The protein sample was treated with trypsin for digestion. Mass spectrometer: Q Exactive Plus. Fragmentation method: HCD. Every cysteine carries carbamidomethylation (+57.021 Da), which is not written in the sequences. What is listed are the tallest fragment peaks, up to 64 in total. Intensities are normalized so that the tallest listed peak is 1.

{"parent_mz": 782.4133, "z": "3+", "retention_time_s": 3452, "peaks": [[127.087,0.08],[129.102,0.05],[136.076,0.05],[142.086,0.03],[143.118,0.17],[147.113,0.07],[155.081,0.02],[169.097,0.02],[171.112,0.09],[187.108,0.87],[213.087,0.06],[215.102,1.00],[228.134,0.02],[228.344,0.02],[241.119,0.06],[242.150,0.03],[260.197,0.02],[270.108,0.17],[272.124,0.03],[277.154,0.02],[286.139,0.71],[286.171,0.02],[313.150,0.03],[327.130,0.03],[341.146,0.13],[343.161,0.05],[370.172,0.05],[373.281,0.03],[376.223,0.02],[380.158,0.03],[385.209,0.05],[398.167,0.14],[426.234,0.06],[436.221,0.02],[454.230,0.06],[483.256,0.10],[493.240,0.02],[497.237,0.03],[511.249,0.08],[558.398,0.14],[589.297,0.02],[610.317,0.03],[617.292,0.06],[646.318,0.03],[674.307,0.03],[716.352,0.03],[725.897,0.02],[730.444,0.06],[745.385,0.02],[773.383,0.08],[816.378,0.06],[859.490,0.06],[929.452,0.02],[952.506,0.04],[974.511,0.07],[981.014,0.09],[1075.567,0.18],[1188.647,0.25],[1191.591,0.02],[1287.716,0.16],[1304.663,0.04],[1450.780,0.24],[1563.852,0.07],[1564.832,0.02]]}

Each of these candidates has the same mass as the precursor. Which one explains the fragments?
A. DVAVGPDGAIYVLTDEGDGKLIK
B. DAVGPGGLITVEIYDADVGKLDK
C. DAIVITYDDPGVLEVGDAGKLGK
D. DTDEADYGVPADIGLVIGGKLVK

Final answer: A, DVAVGPDGAIYVLTDEGDGKLIK.

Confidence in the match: 99%
Peak assignments: 127.087 (internal GP-CO), 129.102 (y1-H2O), 136.076 (imm(Y)), 143.118 (internal VA-CO), 147.113 (y1), 155.081 (internal GP), 171.112 (internal VA), 187.108 (a2), 213.087 (internal PD), 215.102 (b2), 228.134 (internal AVG), 242.150 (internal GAI), 260.197 (y2), 270.108 (internal GPD), 277.154 (internal IY), 286.139 (b3), 327.130 (internal GPDG), 341.146 (internal PDGA), 373.281 (y3), 376.223 (internal IYV), 385.209 (b4), 454.230 (internal PDGAI), 558.398 (y5), 617.292 (internal PDGAIY), 725.897 (y13^2+), 730.444 (y7), 859.490 (y8), 952.506 (y18^2+), 974.511 (y9), 981.014 (y19^2+), 1075.567 (y10), 1188.647 (y11), 1287.716 (y12), 1450.780 (y13), 1563.852 (y14)